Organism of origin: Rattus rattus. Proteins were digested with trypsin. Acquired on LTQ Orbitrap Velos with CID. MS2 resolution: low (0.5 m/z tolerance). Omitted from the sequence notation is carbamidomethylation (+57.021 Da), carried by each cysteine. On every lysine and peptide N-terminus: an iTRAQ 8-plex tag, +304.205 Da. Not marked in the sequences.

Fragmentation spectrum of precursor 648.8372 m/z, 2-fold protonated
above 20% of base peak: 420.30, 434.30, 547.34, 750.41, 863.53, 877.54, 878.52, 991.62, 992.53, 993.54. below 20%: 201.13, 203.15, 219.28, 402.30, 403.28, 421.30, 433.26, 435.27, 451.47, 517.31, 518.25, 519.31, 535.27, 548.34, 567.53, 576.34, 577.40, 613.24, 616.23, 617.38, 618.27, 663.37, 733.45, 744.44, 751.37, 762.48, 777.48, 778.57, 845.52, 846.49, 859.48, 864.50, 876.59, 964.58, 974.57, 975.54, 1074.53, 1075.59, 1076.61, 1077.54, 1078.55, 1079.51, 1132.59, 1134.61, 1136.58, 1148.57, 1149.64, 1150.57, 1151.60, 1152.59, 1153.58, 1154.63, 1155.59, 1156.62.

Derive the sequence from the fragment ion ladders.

The precursor at m/z 648.8372 with charge 2+ has a neutral mass of 1295.660 Da.

With water plus a proton (19.018) as the starting point, the y ladder from the C-terminus reads:
y? 420.30: +401.28 = an unresolved gap
y? 535.27: +114.97 = D
y? 663.37: +128.10 = Q
y? 750.41: +87.04 = S
y? 863.53: +113.12 = L/I
Whole peptide (MH+) minus the last y ion: 433.14 = E with the terminal +304.21

b ions, from the N-terminus, starting at a proton (1.007):
b1 434.30: +433.29 = E with the terminal +304.21
b2 547.34: +113.04 = L/I
b4 762.48: +215.14 = possibly N + T, or Q + S (order not shown)
b5 877.54: +115.06 = D
b6 964.58: +87.04 = S
Remaining mass between the last b ion and MH+ - H2O: 314.08 = possibly Q + W (order not shown)

These singly charged ions give only part of the sequence: ELSQDS{314.08}. Each L may be isoleucine.

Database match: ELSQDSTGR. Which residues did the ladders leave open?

314.08: TGR, 314.170 by calculation
Calculated mass 1295.662 Da; observed 1295.660 Da.

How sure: very strong
Fragment annotation: 402.30 y4-H2O, 420.30 y4, 421.30 y4+i, 434.30 b1, 435.27 b1+i, 517.31 y5-H2O, 519.31 a2, 535.27 y5, 547.34 b2, 548.34 b2+i, 663.37 y6, 733.45 y7-NH3, 744.44 b4-H2O, 750.41 y7, 751.37 y7+i, 762.48 b4, 845.52 y8-H2O, 859.48 b5-H2O, 863.53 y8, 864.50 y8+i, 877.54 b5, 878.52 b5+i, 964.58 b6